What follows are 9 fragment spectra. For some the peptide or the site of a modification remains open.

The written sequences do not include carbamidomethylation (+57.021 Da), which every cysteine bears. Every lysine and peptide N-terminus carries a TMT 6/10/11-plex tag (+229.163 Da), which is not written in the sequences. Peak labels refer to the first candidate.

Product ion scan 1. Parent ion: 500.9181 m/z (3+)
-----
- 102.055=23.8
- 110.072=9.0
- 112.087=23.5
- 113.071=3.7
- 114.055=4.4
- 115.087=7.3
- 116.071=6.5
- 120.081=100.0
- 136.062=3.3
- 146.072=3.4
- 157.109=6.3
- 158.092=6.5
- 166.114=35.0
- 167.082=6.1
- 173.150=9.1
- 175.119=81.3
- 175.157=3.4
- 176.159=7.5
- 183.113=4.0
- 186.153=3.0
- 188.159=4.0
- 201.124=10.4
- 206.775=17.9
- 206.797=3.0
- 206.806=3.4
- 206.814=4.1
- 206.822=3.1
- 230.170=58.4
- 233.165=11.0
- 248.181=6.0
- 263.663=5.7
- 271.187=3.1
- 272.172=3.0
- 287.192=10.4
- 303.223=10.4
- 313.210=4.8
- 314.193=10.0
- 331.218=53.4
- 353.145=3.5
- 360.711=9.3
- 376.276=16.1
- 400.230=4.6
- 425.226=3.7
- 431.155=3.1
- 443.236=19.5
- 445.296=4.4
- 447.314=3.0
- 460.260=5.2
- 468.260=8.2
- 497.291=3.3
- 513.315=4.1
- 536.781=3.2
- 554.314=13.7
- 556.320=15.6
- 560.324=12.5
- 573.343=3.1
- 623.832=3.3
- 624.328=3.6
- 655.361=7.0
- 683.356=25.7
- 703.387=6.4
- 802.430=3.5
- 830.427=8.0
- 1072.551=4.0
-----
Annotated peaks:
* 175.119 = y1+ +R
* 331.218 = y2+ +R
* 166.114 = y2++
* 460.260 = y3+ +E
* 573.343 = y4+ +L
* 360.711 = y5++ +F
* 425.226 = y6++ +E
* 157.109 = y1-H2O+
* 158.092 = y1-NH3+
* 313.210 = y2-H2O+
* 314.193 = y2-NH3+
* 443.236 = y3-NH3+
* 556.320 = y4-NH3+
* 703.387 = y5-NH3+
* 536.781 = y9-H2O++
* 497.291 = b3-H3PO4+
* 554.314 = b4-H3PO4+
* 683.356 = b5-H3PO4+
* 830.427 = b6-H3PO4+
* 1072.551 = b8-H3PO4+
* 468.260 = precursor-H3PO4+++
* 102.055 = immonium E
* 112.087 = immonium R-NH3
* 120.081 = immonium F
* 230.170 = tag ion
Interpretation: T[Phospho]PSGEFLERR
Est. probability: 0.70
Alternatives: TPS[Phospho]GEFLERR, probability 0.25
Too few site-determining ions to place the modification firmly.
Organism: Homo sapiens

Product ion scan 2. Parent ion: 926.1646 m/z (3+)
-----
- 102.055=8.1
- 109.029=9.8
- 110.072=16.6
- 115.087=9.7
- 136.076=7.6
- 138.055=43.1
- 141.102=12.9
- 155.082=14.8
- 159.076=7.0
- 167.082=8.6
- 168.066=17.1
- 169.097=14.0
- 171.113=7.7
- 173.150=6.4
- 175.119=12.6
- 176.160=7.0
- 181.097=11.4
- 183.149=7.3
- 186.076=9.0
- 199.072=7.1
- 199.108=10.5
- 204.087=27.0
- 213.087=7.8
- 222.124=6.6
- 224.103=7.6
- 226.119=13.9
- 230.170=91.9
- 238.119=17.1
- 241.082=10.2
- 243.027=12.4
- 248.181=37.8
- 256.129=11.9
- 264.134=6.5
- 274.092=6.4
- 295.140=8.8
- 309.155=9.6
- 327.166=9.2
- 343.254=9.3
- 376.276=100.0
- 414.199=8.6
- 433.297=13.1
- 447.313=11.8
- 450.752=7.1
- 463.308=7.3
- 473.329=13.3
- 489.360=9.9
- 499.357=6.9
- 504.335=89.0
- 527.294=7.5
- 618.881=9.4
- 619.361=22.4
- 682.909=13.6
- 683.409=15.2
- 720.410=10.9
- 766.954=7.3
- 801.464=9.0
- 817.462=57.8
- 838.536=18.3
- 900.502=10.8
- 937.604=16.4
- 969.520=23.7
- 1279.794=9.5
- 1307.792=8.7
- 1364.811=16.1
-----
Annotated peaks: no assignments
Interpretation: unassigned

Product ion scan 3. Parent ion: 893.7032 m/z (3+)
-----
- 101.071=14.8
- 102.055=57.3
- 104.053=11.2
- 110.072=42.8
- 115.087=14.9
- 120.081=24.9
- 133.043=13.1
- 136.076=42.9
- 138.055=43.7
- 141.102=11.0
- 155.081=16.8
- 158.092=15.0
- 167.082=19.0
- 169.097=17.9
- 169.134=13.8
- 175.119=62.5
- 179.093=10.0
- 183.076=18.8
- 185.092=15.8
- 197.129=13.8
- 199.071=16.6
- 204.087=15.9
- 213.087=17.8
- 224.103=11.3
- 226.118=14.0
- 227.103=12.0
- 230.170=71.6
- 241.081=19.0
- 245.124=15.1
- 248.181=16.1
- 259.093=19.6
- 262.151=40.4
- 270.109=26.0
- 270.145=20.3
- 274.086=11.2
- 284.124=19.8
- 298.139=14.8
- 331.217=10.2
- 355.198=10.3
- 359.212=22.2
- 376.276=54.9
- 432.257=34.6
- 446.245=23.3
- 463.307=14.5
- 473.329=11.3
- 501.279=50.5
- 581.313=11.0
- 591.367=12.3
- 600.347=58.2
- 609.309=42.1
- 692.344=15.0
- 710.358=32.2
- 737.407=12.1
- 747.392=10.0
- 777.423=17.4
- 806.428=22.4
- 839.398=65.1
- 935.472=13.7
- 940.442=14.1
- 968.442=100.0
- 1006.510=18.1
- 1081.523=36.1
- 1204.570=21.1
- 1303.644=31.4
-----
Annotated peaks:
* 175.119 = y1+ +R
* 262.151 = y2+ +S
* 432.257 = y4+ +GI
* 359.212 = b1+ +E
* 446.245 = b2+ +S
* 609.309 = b3+ +Y
* 710.358 = b4+ +T
* 839.398 = b5+ +E
* 968.442 = b6+ +E
* 1081.523 = b7+ +I
* 158.092 = y1-NH3+
* 245.124 = y2-NH3+
* 501.279 = y5-H3PO4+
* 600.347 = y6-H3PO4+
* 737.407 = y7-H3PO4+
* 692.344 = b4-H2O+
* 331.217 = a1+
* 581.313 = a3+
* 940.442 = a6+
* 241.081 = int(EE-H2O)
* 259.093 = int(EE)
* 102.055 = immonium E
* 110.072 = immonium H
* 136.076 = immonium Y
* 230.170 = tag ion
Interpretation: ESYTEEIVS[Phospho]EAES[Phospho]HVS[Phospho]GISR via the M+1 peak
Est. probability: 0.99
Calculated mass: 2677.0802 Da
Organism: Homo sapiens

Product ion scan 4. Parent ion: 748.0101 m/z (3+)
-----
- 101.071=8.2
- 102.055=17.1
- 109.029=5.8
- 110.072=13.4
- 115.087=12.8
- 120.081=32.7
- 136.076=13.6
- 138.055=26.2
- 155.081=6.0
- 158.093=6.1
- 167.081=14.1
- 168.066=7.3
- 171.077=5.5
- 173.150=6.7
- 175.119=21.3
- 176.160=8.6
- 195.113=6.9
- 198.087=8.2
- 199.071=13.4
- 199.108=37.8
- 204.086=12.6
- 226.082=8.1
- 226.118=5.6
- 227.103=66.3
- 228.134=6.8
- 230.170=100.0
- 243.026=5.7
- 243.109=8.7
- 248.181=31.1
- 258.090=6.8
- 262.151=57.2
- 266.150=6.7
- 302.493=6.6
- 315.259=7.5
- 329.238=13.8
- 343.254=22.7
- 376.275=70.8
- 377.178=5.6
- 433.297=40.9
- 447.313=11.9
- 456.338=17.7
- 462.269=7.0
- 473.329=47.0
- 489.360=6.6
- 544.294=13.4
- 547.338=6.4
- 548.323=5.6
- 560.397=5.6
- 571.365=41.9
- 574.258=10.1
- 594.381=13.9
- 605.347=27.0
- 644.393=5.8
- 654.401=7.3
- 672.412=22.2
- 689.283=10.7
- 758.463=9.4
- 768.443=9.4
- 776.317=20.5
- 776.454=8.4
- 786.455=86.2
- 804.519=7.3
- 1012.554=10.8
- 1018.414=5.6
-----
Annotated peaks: no assignments
Interpretation: unassigned

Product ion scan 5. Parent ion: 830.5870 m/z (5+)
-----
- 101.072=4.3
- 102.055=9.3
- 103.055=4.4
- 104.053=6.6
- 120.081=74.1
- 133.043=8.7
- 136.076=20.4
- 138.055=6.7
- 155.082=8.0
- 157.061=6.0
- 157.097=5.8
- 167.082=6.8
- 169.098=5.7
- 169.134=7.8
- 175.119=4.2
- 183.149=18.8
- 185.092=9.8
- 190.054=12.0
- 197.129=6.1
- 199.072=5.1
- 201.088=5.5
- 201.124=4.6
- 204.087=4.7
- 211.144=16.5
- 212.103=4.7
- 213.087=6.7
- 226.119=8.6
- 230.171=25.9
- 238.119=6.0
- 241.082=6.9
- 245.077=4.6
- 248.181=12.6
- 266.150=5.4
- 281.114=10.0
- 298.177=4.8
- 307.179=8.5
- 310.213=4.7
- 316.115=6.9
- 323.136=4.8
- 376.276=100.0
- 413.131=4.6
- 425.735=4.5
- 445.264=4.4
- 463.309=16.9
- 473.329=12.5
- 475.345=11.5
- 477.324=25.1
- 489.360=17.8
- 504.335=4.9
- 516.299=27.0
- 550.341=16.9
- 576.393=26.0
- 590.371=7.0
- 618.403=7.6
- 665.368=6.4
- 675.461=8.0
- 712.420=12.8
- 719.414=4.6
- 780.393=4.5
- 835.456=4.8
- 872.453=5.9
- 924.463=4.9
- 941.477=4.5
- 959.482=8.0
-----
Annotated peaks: no assignments
Interpretation: unassigned

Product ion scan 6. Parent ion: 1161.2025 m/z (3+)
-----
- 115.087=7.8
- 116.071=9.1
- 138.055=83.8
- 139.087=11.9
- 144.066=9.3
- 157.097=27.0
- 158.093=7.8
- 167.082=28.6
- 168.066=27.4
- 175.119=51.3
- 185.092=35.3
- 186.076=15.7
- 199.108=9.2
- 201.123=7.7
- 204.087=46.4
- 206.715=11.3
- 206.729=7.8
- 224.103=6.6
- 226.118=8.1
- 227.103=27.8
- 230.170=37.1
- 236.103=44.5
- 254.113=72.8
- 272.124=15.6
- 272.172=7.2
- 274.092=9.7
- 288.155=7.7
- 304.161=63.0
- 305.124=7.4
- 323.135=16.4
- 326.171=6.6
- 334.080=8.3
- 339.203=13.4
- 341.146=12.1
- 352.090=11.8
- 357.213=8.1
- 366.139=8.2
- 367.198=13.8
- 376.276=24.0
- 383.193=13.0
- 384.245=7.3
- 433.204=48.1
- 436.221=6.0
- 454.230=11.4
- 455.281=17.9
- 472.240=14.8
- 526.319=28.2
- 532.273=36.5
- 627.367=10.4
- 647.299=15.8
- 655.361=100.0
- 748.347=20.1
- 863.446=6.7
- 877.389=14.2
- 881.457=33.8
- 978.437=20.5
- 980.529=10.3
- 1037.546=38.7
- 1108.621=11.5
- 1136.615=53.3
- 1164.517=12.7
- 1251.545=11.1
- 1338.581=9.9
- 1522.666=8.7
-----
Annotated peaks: no assignments
Interpretation: no confident match

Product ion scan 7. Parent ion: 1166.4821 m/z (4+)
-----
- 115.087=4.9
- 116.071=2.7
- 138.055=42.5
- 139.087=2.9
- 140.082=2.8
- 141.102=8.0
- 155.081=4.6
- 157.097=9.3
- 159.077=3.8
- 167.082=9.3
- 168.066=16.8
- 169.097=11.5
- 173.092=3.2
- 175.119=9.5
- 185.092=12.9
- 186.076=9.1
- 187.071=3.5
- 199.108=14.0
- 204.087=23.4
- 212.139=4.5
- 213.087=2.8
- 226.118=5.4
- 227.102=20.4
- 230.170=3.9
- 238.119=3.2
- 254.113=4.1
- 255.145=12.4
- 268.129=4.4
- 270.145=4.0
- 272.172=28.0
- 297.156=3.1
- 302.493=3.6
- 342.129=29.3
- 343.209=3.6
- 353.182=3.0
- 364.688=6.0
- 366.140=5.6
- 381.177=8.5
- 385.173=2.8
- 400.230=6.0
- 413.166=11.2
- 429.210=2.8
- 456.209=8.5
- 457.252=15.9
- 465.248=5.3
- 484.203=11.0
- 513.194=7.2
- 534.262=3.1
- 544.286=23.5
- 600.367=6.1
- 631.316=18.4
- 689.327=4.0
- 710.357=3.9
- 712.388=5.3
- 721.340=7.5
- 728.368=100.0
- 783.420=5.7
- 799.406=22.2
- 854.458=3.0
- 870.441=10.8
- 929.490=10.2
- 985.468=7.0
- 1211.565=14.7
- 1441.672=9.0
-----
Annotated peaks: no assignments
Interpretation: not identified

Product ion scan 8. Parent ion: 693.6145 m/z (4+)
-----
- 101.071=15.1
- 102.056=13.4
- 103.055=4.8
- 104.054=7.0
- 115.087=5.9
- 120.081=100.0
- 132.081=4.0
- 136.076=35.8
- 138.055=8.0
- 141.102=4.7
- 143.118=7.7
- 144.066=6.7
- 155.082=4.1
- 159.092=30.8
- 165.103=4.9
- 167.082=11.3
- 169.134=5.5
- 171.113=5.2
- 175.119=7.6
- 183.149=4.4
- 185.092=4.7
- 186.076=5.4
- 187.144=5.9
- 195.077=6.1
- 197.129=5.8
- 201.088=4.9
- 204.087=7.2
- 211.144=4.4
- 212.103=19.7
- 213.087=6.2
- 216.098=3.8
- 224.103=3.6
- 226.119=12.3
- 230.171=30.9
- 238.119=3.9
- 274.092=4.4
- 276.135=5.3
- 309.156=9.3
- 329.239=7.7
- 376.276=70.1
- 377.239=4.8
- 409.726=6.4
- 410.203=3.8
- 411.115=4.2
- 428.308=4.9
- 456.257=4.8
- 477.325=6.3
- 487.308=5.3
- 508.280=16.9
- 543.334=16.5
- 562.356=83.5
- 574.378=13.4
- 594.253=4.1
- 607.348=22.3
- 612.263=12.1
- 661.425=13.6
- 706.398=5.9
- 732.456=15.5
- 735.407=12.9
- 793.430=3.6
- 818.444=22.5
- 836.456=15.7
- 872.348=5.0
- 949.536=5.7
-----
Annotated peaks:
* 376.276 = y1+ +K
* 562.356 = y2+ +W
* 661.425 = y3+ +V
* 732.456 = y4+ +A
* 377.239 = b1+ +F
* 508.280 = b2+ +M
* 607.348 = b3+ +V
* 735.407 = b4+ +Q
* 836.456 = b5+ +T
* 949.536 = b6+ +I
* 818.444 = b5-H2O+
* 143.118 = int(AV-CO)
* 171.113 = int(AV)
* 201.088 = int(EA)
* 212.103 = int(PN)
* 216.098 = int(NT)
* 309.156 = int(PPN)
* 410.203 = int(PPNT)
* 612.263 = int(PPNTSD)
* 101.071 = immonium Q
* 102.056 = immonium E
* 104.054 = immonium M
* 120.081 = immonium F
* 159.092 = immonium W
* 230.171 = tag ion
Interpretation: FMVQTIFAPPNTSDMEAVWK via the M+1 peak
Est. probability: 0.98
Calculated mass: 2769.4276 Da
Organism: Homo sapiens

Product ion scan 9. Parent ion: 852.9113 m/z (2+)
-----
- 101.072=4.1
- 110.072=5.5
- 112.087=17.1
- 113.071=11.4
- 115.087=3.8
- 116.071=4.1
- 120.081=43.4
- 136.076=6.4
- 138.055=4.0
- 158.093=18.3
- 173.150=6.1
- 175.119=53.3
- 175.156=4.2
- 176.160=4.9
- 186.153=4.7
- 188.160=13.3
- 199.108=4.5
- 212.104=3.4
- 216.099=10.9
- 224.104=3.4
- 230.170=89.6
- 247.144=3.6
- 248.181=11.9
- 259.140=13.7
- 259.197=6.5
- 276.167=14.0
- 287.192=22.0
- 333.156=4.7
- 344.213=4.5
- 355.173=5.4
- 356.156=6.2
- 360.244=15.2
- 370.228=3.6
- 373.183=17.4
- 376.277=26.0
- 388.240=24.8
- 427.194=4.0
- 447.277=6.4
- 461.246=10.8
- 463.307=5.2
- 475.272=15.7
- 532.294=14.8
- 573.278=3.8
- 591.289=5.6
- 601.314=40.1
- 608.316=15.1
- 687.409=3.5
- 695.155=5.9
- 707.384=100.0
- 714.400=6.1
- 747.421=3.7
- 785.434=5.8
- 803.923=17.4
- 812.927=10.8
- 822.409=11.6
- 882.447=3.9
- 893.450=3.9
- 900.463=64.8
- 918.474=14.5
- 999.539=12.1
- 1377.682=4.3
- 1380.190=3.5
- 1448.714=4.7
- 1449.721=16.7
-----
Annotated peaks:
* 175.119 = y1+ +R
* 276.167 = y2+ +T
* 461.246 = y4+ +AN
* 608.316 = y5+ +F
* 707.384 = y6+ +V
* 822.409 = y7+ +D
* 893.450 = y8+ +A
* 287.192 = b1+ +G
* 388.240 = b2+ +T
* 475.272 = b3+ +S
* 532.294 = b4+ +G
* 158.093 = y1-NH3+
* 259.140 = y2-NH3+
* 373.183 = y3-NH3+
* 591.289 = y5-NH3+
* 370.228 = b2-H2O+
* 601.314 = b5-H3PO4+
* 714.400 = b6-H3PO4+
* 785.434 = b7-H3PO4+
* 900.463 = b8-H3PO4+
* 999.539 = b9-H3PO4+
* 259.197 = a1+
* 360.244 = a2+
* 447.277 = a3+
* 803.923 = precursor-H3PO4++
* 216.099 = int(NT)
* 247.144 = int(VF)
* 333.156 = int(FAN)
* 112.087 = immonium R-NH3
* 120.081 = immonium F
* 230.170 = tag ion
Interpretation: GTSGS[Phospho]LADVFANTR
Est. probability: 0.99
Calculated mass: 1703.8083 Da
Precursor error: -0.1 ppm
Organism: Homo sapiens

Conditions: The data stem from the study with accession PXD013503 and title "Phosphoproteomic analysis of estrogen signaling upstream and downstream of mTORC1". The sample is from Homo sapiens. The study examines how estrogen signaling in breast cancer cells acts upstream and downstream of mTORC1 by comparing phosphoproteomes of cells treated with estrogen alone or with estrogen plus the mTOR inhibitor rapamycin. The samples were TMT-labelled and pooled, and each run holds all conditions mixed. Instrument for these spectra: Q Exactive.